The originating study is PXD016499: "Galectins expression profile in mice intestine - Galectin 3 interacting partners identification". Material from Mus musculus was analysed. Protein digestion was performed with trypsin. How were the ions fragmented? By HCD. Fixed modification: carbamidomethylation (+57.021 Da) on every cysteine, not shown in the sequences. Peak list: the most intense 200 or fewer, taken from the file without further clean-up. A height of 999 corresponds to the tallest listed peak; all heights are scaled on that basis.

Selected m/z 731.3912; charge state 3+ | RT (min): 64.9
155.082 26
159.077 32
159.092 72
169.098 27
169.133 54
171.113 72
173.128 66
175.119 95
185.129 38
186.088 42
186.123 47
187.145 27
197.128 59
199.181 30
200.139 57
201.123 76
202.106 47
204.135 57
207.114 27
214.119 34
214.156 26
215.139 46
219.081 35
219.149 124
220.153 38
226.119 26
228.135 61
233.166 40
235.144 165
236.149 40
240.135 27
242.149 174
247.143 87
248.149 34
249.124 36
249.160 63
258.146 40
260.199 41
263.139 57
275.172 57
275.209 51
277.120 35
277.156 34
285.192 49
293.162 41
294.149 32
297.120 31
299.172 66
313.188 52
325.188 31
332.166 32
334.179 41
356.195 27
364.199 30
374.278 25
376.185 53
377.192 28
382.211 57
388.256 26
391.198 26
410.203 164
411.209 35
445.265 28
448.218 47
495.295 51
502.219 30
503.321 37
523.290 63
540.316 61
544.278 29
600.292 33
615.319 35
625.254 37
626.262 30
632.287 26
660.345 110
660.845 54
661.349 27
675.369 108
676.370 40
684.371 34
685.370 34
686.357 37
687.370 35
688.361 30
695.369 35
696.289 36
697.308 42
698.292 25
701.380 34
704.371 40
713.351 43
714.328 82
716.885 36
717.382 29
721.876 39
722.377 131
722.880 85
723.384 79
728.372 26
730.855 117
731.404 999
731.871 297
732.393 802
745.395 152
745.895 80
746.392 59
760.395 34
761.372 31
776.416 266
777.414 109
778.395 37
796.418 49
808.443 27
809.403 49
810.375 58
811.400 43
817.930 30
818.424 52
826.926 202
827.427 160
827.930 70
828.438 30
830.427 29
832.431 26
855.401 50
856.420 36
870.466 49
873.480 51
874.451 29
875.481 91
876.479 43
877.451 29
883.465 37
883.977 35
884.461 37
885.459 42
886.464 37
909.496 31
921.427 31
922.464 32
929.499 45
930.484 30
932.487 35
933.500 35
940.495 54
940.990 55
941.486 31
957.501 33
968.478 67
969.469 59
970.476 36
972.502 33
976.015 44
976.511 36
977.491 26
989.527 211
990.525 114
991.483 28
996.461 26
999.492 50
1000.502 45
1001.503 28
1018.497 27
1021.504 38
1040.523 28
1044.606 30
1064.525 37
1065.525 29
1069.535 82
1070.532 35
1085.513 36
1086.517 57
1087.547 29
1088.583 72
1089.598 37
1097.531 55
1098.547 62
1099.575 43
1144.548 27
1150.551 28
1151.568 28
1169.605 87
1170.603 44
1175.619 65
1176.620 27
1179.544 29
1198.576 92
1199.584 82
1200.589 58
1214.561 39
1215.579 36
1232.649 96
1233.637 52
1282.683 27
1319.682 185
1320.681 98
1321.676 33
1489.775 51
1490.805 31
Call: AGLANLYGISGSVNVTGDEVKK
Posterior probability: 0.99
Next best: none close
Molecular formula: C95H158N26O33; Monoisotopic mass: 2191.1485 Da; Mass error: +1.5 ppm; Share of listed intensity explained: 34%; Bond coverage: 17 of 21; Measured neutral mass: 2191.152 Da; Stretches of unproven order: A1-L3, G17-D18
Interpreted peaks:
214.156	a3
240.135	internal-GIS-H2O
242.149	b3
258.146	internal-GIS
275.209	y2
285.192	a4
299.172	internal-LAN
313.188	b4
334.179	internal-LYG
356.195	internal-GLAN
374.278	y3
391.198	internal-NLY
410.203	b5-NH3
411.209	b5-NH3 M+1
448.218	internal-NLYG
503.321	y4
523.290	b6-NH3
540.316	b6
660.345	y13 2+
660.845	y13 2+ M+1
661.349	y13 2+ M+2
675.369	y6
676.370	y6 M+1
686.357	b7-NH3
716.885	y14 2+
717.382	y14 2+ M+1
745.395	y15 2+
745.895	y15 2+ M+1
746.392	y15 2+ M+2
760.395	b8
776.416	y7
777.414	y7 M+1
817.930	y16-H2O 2+
818.424	y16-NH3 2+
826.926	y16 2+
827.427	y16 2+ M+1
827.930	y16 2+ M+2
828.438	y16 2+ M+3
873.480	b9
874.451	y17-H2O 2+
875.481	y8
876.479	y8 M+1
883.465	y17 2+
940.495	y18 2+
940.990	y18 2+ M+1
941.486	y18 2+ M+2
972.502	y9-NH3
976.015	y19 2+
976.511	y19 2+ M+1
989.527	y9
990.525	y9 M+1
1087.547	b12-NH3
1088.583	y10
1175.619	y11
1176.620	y11 M+1
1232.649	y12
1319.682	y13
1320.681	y13 M+1
1321.676	y13 M+2
1489.775	y15